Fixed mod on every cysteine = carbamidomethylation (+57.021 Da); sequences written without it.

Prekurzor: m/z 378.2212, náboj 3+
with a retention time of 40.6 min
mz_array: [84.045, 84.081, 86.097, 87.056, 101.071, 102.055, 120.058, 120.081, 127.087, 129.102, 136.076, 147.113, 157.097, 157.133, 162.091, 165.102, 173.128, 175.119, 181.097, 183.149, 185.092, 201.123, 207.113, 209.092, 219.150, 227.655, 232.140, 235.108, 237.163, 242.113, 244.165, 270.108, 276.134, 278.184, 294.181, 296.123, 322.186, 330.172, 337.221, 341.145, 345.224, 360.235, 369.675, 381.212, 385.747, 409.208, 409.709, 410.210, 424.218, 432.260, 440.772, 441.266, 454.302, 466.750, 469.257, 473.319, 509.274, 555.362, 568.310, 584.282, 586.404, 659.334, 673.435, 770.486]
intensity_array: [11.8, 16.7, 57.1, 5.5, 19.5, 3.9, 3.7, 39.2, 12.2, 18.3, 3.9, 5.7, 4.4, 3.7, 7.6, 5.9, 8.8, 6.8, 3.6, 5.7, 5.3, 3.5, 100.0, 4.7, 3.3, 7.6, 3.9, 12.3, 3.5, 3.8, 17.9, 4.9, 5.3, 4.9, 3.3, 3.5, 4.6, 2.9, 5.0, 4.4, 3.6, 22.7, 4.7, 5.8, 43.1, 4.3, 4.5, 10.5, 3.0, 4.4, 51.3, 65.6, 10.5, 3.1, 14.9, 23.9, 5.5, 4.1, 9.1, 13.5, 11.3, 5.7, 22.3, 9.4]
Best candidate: SFQPSLLGRK - confident
PTMs: none
Molecular formula: C51H85N15O14
Calculated monoisotopic mass: 1131.6400 Da
Error: +1.5 ppm
Explained intensity: 70%
Bond coverage: 7 of 9
Protein: Double-stranded RNA-specific adenosine deaminase (ADAR, P55265)
Neutral mass: 1131.642 Da
Residues whose order the peaks leave open: S1-F2, G8-R9
What each peak is: 84.045 -> imm. Q-NH3 | 84.081 -> imm. K-NH3 | 86.097 -> imm. L/I | 101.071 -> imm. Q | 120.081 -> imm. F | 129.102 -> y1-H2O+ | 147.113 -> y1+ | 157.097 -> int. PS-CO | 173.128 -> int. SL-CO | 185.092 -> int. PS | 201.123 -> int. SL | 207.113 -> a2+ | 235.108 -> b2+ | 237.163 -> y4++ | 276.134 -> int. FQ | 337.221 -> y6++ | 360.235 -> y3+ | 385.747 -> y7++ | 440.772 -> y8-H2O++ | 441.266 -> y8-NH3++ | 473.319 -> y4+ | 586.404 -> y5+ | 673.435 -> y6+ | 770.486 -> y7+

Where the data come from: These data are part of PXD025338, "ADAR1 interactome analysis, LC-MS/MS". Sample origin: Homo sapiens. Experimental condition: strain: HEK-293T; material: cells. The sample was digested using trypsin. The spectra come from Q Exactive, and fragmentation was by HCD.